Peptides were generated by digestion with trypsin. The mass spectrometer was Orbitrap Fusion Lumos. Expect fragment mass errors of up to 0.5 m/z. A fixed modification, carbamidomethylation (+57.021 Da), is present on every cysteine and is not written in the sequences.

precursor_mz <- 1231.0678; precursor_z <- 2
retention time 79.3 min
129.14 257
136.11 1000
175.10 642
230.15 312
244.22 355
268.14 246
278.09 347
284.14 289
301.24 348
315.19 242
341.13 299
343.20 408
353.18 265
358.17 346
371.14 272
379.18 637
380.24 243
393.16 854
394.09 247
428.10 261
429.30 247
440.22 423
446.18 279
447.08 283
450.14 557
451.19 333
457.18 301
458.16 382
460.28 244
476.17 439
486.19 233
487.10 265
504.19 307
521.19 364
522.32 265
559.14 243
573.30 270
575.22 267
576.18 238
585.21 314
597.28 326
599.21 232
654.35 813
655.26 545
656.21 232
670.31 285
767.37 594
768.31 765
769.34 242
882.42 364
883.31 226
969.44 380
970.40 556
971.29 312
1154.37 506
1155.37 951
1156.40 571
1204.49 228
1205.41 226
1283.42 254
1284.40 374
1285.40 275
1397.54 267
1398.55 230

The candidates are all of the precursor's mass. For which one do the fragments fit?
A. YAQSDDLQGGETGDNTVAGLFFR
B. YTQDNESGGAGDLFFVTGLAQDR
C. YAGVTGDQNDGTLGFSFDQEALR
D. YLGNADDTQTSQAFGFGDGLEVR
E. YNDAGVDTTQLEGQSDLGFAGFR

Option E, YNDAGVDTTQLEGQSDLGFAGFR. How many b and y ions does each candidate match? 3 for A, 2 for B, 1 for C, 2 for D and 14 for E.

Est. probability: 0.99
Ion assignments: y1 at 175.10; b2 at 278.09; y3 at 379.18; b3 at 393.16; b3 iso1 at 394.09; b4-H2O at 446.18; b4-NH3 at 447.08; y4 at 450.14; b5-NH3 at 504.19; b5 at 521.19; y5 at 597.28; y6 at 654.35; y7 at 767.37; y8 at 882.42; y8 iso1 at 883.31; y9 at 969.44; y11 at 1154.37